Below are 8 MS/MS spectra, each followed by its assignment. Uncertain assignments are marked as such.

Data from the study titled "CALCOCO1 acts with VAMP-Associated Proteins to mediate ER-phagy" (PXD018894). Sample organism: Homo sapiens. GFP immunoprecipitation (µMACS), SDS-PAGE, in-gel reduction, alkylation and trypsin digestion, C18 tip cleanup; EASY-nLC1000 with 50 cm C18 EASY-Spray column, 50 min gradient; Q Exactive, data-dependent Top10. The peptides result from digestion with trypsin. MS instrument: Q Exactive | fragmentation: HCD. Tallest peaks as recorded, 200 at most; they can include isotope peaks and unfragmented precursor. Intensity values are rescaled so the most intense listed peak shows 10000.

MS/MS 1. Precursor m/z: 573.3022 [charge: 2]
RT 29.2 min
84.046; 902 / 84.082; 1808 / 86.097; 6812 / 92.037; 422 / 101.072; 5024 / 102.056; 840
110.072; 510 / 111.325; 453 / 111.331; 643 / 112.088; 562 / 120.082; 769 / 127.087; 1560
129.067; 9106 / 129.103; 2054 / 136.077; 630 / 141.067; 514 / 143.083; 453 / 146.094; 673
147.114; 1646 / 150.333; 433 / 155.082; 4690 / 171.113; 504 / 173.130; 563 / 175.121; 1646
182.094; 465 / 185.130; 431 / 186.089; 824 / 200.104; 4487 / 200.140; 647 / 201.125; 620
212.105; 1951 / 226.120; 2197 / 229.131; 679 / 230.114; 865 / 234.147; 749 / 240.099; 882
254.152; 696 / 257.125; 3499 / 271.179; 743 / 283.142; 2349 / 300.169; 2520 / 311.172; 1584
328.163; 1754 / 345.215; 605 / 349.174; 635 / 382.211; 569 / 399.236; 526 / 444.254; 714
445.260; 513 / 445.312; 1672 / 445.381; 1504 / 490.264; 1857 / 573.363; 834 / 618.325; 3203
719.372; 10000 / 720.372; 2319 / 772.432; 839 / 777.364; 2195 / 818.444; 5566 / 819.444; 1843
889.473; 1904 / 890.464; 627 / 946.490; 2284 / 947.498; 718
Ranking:
1. GAAGAVTQSLS[+27.9949]R	possible
2. GAAGAVTQS[+27.9949]LSR	possible
Precursor neutral mass: 1144.590 Da
Matched peaks under the best match:
mz,ion
175.12,y1
490.26,y4
618.33,y5
719.37,y6
818.44,y7
889.47,y8
946.49,y9
129.07,b2
200.10,b3
257.13,b4
328.16,b5
182.09,b3-H2O
101.07,a2
229.13,a4
300.17,a5
143.08,int AA
171.11,int AV
173.13,int VT-CO
201.13,int VT
212.11,int TQ-H2O
230.11,int TQ
84.05,immonium Q-NH3
86.10,immonium L/I
112.09,immonium R-NH3
720.37,y6 iso1
819.44,y7 iso1
947.50,y9 iso1

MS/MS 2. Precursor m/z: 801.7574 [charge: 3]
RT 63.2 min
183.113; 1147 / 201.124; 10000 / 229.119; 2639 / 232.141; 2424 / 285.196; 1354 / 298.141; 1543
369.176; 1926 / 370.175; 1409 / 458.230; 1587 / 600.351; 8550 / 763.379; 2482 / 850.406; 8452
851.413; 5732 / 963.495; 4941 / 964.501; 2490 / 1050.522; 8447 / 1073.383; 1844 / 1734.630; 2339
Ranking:
1. DLSAAGIGLLAAATQSLSM[+31.9898]PASLGR	possible
Precursor neutral mass: 2402.250 Da
Matched peaks:
mz,ion
232.14,y2
600.35,y6
763.38,y7
850.41,y8
963.50,y9
1050.52,y10
229.12,b2
458.23,b5
298.14,b3-H2O
369.18,b4-H2O
201.12,a2
851.41,y8 iso1
964.50,y9 iso1

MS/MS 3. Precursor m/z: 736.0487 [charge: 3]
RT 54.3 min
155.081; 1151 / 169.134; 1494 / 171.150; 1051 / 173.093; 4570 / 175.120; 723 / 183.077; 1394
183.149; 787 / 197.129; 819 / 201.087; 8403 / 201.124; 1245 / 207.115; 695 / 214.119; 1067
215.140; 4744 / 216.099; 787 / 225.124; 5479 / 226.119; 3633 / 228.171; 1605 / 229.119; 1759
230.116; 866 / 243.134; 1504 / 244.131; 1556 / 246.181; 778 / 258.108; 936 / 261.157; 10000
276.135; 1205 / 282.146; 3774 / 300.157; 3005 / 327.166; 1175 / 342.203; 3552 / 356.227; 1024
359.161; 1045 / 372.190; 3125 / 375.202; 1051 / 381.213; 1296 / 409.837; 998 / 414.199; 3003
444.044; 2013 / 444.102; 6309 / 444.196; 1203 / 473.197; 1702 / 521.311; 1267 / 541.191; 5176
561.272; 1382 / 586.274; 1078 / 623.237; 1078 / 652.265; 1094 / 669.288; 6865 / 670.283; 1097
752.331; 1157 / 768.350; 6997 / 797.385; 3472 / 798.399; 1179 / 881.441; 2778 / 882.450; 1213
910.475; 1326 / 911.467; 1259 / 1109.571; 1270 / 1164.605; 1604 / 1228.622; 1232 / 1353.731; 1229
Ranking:
1. EAVVNTQELLDLLVKC[+47.9847]ENK	possible
Precursor neutral mass: 2205.124 Da
Matched peaks:
mz,ion
261.16,y2
541.19,y4
669.29,y5
768.35,y6
881.44,y7
201.09,b2
300.16,b3
244.13,y2-NH3
372.19,y3-H2O
652.27,y5-NH3
183.08,b2-H2O
282.15,b3-H2O
381.21,b4-H2O
173.09,a2
201.12,int LD-CO
214.12,int VN
215.14,int EL-CO
216.10,int NT
225.12,int EL-H2O
228.17,int VK
229.12,int LD
230.12,int TQ
243.13,int EL
258.11,int QE
342.20,int LLD
473.20,int NTQE
882.45,y7 iso1

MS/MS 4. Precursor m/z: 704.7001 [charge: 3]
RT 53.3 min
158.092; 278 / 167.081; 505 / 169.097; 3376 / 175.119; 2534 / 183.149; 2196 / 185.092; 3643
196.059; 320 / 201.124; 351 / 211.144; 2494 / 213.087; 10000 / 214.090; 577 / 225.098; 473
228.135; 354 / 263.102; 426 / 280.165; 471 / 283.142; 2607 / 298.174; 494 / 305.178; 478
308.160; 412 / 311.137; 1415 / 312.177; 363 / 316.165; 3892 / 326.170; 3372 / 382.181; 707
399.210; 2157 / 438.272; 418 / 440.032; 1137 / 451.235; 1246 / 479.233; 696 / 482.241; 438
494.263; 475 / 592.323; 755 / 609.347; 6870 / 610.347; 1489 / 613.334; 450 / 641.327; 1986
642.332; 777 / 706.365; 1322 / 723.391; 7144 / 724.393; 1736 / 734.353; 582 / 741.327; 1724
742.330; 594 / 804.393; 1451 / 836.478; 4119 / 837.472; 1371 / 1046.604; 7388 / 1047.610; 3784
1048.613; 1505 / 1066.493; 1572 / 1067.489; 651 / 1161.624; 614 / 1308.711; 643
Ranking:
1. PDLPAFYFDPLINPISHR	confident
Mods: none
Molecular formula: C101H146N24O26
Precursor neutral mass: 2111.078 Da
Cleavage: one end was not made by the enzyme
Matched peaks:
mz,ion
175.12,y1
312.18,y2
399.21,y3
609.35,y5
305.18,y5^2
723.39,y6
836.48,y7
1046.60,y9
1161.62,y10
1308.71,y11
213.09,b2
326.17,b3
494.26,b5
641.33,b6
804.39,b7
1066.49,b9
158.09,y1-NH3
382.18,y3-NH3
592.32,y5-NH3
706.37,y6-NH3
308.16,b3-H2O
185.09,a2
298.17,a3
613.33,a6
169.10,int PA
183.15,int LP-CO
201.12,int IS
211.14,int LP
225.10,int SH
228.14,int IN
263.10,int FD
283.14,int FY-CO
311.14,int FY
316.17,int PAF
438.27,int PLIN
479.23,int PAFY
741.33,int PAFYFD
214.09,b2 iso1
610.35,y5 iso1
642.33,b6 iso1
724.39,y6 iso1
742.33,int PAFYFD iso1
1047.61,y9 iso1
1048.61,y9 iso2
1067.49,b9 iso1

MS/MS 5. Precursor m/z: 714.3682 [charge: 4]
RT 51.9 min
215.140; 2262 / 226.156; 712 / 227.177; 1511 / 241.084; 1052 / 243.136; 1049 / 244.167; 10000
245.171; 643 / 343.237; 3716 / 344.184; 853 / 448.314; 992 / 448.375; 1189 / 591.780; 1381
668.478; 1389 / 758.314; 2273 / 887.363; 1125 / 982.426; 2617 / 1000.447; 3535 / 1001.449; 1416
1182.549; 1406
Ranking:
1. EP[+15.9949]RPM[+15.9949]DELVTLEEADGGSDILLVVPK	unlikely
2. EPRP[+15.9949]M[+15.9949]DELVTLEEADGGSDILLVVPK	unlikely
Precursor neutral mass: 2853.444 Da
Matched peaks under the best match:
mz,ion
244.17,y2
343.24,y3
668.48,y6
758.31,b6
887.36,b7
1000.45,b8
226.16,y2-H2O
982.43,b8-H2O
1182.55,b10-H2O
591.78,b10-H2O^2
215.14,int TL
227.18,int IL
243.14,int EL
344.18,int TLE
245.17,y2 iso1
1001.45,b8 iso1

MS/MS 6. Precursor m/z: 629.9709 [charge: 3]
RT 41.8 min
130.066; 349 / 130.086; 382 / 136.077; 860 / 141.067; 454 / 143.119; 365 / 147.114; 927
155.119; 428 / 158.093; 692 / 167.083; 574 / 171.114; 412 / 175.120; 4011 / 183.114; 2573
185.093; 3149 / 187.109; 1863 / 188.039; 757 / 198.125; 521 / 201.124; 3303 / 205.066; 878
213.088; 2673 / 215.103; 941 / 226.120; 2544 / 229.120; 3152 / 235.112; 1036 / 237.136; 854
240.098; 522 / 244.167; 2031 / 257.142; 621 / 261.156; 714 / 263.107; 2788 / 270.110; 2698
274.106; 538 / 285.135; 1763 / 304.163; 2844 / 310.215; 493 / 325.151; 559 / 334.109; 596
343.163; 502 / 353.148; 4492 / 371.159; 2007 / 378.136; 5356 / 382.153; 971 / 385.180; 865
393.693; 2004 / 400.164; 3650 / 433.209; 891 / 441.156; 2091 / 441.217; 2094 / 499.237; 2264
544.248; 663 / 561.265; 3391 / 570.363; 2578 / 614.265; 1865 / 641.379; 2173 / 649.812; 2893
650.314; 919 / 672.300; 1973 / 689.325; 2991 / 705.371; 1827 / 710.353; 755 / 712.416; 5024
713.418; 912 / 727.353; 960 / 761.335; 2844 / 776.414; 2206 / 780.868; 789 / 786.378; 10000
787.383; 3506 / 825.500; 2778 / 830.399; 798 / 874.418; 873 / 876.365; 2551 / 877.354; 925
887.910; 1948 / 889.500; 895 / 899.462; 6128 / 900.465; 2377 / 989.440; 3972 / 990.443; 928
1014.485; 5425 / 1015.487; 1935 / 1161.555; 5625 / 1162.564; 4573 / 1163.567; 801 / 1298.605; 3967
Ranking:
1. IDVM[+31.9898]VHFDLPQQEER	probable
Mods: dioxidation on M4
Molecular formula: C81H126N22O28S
Precursor neutral mass: 1886.891 Da
Matched peaks:
mz,ion
175.12,y1
304.16,y2
433.21,y3
561.27,y4
689.33,y5
786.38,y6
393.69,y6^2
899.46,y7
1014.49,y8
1161.56,y9
1298.61,y10
649.81,y10^2
780.87,y12^2
830.40,y13^2
887.91,y14^2
229.12,b2
727.35,b6
874.42,b7
989.44,b8
158.09,y1-NH3
672.30,y5-NH3
385.18,y6-NH3^2
499.24,y8-NH3^2
201.12,a2
187.11,int DV-CO
198.13,int PQ-CO
215.10,int DV
226.12,int PQ
235.11,int VM[+31.9898]-CO
237.14,int VH
257.14,int HF-CO
263.11,int VM[+31.9898]
285.14,int HF
378.14,int DVM[+31.9898]
400.16,int M[+31.9898]VH
650.31,y10^2 iso1
787.38,y6 iso1
900.47,y7 iso1
990.44,b8 iso1
1015.49,y8 iso1
1162.56,y9 iso1
1163.57,y9 iso2

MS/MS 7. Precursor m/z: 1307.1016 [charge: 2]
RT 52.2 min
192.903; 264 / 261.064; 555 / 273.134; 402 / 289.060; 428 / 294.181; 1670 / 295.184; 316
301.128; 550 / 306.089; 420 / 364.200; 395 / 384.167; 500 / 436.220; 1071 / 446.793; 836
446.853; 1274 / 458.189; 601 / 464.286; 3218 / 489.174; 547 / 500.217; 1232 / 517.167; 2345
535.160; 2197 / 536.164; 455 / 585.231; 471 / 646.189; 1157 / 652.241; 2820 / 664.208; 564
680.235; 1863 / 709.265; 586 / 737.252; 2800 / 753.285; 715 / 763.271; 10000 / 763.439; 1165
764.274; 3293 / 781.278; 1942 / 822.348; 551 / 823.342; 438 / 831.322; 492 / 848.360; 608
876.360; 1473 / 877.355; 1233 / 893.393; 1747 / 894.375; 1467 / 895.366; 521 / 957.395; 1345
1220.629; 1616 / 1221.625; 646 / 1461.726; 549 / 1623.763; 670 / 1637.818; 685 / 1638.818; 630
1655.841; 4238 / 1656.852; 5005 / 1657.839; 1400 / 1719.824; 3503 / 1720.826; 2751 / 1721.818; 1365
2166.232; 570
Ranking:
1. VEC[+47.9847]HYTLPPGTM[+15.9949]PSASDWIGIFK	unlikely
Precursor neutral mass: 2612.189 Da
Matched peaks:
mz,ion
294.18,y2
464.29,y4
763.44,y6
1220.63,y11
1719.82,y16
517.17,b4
680.24,b5
781.28,b6
894.38,b7
1461.73,y14-CH4SO
1655.84,y16-CH4SO
763.27,b6-H2O
876.36,b7-H2O
489.17,a4
652.24,a5
753.29,a6
261.06,int C[+47.9847]H-CO
273.13,int HY-CO
289.06,int C[+47.9847]H
301.13,int HY
458.19,int PSASD
500.22,int PPGTM[+15.9949]
295.18,y2 iso1
764.27,b6-H2O iso1
1221.63,y11 iso1
1656.85,y16-CH4SO iso1
1720.83,y16 iso1
1721.82,y16 iso2

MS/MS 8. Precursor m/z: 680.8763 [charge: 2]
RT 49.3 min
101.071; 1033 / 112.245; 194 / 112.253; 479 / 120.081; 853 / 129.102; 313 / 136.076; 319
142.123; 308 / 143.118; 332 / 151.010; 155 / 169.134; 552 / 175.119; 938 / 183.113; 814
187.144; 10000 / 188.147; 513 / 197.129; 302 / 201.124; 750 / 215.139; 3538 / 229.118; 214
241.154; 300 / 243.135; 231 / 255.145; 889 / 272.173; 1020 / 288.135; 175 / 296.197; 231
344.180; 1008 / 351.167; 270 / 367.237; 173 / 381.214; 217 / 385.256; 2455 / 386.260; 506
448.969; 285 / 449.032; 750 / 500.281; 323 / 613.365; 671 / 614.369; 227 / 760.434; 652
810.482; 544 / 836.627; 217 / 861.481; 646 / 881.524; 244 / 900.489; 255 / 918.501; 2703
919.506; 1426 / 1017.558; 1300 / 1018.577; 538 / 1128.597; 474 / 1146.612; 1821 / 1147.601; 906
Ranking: unidentified
Precursor neutral mass: 1359.738 Da